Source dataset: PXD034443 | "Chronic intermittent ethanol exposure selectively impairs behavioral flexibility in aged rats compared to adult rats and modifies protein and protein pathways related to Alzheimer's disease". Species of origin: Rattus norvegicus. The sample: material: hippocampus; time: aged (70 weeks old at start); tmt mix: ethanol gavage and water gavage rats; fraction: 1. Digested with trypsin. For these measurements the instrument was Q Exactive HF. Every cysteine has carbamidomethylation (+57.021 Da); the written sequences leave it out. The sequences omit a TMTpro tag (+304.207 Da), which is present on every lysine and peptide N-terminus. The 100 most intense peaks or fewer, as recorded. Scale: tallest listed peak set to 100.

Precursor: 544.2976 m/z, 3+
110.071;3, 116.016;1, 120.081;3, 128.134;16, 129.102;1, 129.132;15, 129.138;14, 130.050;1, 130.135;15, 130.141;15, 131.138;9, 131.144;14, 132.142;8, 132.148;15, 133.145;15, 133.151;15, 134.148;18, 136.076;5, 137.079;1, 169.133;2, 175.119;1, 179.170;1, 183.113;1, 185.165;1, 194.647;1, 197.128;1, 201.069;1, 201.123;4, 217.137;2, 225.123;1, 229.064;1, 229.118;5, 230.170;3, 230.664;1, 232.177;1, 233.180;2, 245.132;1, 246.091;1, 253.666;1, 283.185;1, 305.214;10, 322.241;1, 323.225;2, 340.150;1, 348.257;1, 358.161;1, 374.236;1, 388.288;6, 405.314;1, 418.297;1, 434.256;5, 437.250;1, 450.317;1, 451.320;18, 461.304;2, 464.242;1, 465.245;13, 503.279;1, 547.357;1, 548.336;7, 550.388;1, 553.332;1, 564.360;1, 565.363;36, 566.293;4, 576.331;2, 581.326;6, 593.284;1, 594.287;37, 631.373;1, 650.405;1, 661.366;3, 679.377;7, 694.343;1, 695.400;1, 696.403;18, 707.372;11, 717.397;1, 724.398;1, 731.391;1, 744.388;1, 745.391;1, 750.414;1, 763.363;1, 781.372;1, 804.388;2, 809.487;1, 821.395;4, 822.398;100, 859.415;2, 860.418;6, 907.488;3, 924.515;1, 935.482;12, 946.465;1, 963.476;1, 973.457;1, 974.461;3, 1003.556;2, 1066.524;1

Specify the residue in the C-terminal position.
K, that is, lysine.

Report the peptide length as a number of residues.
The peptide is 8 residues long.

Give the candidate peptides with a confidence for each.
1. CELDIMNK	99%

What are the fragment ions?
  451.32 y1+
  565.36 y2+
  283.19 y2++
  696.40 y3+
  809.49 y4+
  924.52 y5+
  465.25 b1+
  594.29 b2+
  707.37 b3+
  822.40 b4+
  935.48 b5+
  1066.52 b6+
  548.34 y2-NH3+
  907.49 y5-NH3+
  804.39 b4-H2O+
  437.25 a1+
  566.29 a2+
  679.38 a3+
  201.12 int LD-CO
  217.14 int IM-CO
  229.12 int LD
  245.13 int IM
  246.09 int MN
  340.15 int ELD-H2O
  358.16 int ELD
  305.21 tag ion
  128.13 reporter
  129.13 reporter
  129.14 reporter
  130.14 reporter
  130.14 reporter
  131.14 reporter
  131.14 reporter
  132.14 reporter
  132.15 reporter
  133.15 reporter
  133.15 reporter
  134.15 reporter

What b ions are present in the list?
b1, b2, b3, b4, b5 and b6.

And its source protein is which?
Protein cereblon (Crbn, Q56AP7), residues 313 to 320.